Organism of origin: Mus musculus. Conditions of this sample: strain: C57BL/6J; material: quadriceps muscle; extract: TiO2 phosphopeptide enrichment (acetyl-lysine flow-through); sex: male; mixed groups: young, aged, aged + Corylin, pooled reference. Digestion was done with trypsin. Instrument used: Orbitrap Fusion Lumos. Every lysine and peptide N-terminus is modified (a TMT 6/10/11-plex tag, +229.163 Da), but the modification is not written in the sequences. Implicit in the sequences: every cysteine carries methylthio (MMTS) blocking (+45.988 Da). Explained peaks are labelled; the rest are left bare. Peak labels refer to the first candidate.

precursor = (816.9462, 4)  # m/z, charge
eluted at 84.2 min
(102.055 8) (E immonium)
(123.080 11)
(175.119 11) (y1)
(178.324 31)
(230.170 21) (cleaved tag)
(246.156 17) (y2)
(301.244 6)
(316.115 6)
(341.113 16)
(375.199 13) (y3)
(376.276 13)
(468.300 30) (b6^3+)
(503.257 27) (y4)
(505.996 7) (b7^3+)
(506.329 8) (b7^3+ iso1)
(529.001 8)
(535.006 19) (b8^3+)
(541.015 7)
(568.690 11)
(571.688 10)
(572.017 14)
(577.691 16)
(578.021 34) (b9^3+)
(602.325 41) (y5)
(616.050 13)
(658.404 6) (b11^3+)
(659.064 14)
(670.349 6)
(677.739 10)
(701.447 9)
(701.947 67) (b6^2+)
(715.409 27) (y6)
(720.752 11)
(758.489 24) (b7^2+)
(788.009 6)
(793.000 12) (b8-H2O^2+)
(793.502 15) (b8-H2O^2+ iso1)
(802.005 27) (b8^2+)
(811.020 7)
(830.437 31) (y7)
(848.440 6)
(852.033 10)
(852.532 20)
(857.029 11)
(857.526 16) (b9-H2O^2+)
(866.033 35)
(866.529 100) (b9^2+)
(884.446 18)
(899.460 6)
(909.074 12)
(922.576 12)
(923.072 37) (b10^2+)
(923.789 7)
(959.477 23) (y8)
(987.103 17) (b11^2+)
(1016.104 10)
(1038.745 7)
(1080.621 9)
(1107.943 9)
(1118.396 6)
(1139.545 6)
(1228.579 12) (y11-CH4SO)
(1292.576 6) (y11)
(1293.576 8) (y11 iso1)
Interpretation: KKLETDISQ[Deamidated]IQGEM[Oxidation]EDIVQEAR (40%) / KKLETDISQIQ[Deamidated]GEM[Oxidation]EDIVQEAR (35%) / KKLETDISQIQGEM[Oxidation]EDIVQEAR isolated at M+1 (20%)